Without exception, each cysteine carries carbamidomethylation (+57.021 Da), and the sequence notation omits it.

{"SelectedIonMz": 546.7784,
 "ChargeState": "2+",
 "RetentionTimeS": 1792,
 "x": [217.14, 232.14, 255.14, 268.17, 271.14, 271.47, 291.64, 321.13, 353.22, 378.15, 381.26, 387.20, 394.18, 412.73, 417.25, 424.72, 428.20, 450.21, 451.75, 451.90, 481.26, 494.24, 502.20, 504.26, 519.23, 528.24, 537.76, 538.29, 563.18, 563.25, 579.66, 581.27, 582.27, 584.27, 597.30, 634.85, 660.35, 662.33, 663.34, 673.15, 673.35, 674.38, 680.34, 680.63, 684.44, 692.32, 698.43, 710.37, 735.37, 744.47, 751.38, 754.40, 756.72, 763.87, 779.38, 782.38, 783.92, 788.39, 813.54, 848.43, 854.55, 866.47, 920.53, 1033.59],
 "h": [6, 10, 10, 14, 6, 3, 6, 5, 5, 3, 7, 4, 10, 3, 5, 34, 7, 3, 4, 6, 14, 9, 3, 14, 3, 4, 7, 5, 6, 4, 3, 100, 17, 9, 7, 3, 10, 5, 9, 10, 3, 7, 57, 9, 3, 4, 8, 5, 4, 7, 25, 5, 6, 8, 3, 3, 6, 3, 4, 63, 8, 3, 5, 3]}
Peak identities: 232.14 -> y2 +GR, 494.24 -> y4 +FD, 581.27 -> y5 +S, 680.34 -> y6 +V, 751.38 -> y7 +A, 848.43 -> y8 +P, 424.72 -> y8++, 481.26 -> y9++ +L, 563.25 -> y5-H2O, 662.33 -> y6-H2O, 217.14 -> a2, 268.17 -> int. PAV
Potential peptides:
1. MLPAVSFDGR, probability 99%
Formula: C48H77N13O14S
Theoretical neutral mass: 1091.5434 Da
Precursor mass error: -1.0 ppm
Bond coverage: 7 of 9
Measured neutral mass: 1091.542 Da
Residues the ladder does not order: F7-D8, G9-R10

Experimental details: The sample was taken from Ovis aries. The protease here was trypsin. What were the spectra measured on? timsTOF Pro.